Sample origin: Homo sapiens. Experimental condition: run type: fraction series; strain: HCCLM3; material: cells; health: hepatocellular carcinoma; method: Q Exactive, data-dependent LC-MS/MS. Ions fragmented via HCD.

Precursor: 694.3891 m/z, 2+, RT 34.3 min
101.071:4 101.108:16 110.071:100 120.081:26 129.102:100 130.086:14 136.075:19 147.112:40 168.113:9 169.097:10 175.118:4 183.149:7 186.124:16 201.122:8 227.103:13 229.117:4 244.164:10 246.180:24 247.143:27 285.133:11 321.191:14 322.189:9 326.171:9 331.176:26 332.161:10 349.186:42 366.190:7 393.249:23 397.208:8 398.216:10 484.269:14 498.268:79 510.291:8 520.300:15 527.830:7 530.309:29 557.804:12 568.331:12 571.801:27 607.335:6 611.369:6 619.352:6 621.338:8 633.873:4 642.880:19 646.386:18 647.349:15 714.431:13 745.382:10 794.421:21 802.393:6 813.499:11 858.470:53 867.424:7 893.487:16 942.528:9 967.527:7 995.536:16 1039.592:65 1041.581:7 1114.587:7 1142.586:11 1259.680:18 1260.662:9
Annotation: 147.11: y1 +K | 246.18: y2 +V | 393.25: y3 +F | 530.31: y4 +H | 714.43: y6 +AL | 813.50: y7 +V | 942.53: y8 +E | 1039.59: y9 +P | 520.30: y9 2+ | 1259.68: y11 +GY | 186.12: b2 +KG | 349.19: b3 +Y | 745.38: b7 | 858.47: b8 +L | 995.54: b9 +H | 498.27: b9 2+ | 1142.59: b10 +F | 571.80: b10 2+ | 621.34: b11 2+ +V | 129.10: y1-H2O | 130.09: y1-NH3 | 168.11: b2-H2O | 169.10: b2-NH3 | 331.18: b3-H2O | 332.16: b3-NH3 | 101.11: a1 | 321.19: a3 | 201.12: internal-EV-CO | 227.10: internal-PE | 229.12: internal-EV | 247.14: internal-FV | 285.13: internal-HF | 322.19: internal-ALH | 326.17: internal-PEV | 397.21: internal-PEVA | 398.22: internal-LHF | 510.29: internal-PEVAL | 647.35: internal-PEVALH | 110.07: immonium H | 120.08: immonium F | 136.08: immonium Y
Match: KGYPEVALHFVK, probability 99%
PTMs: none
Formula: C67H102N16O16
Calculated mass: 1386.7660 Da
Share of listed intensity explained: 82%
Bonds covered: 11 of 11
Residues whose order the peaks leave open: none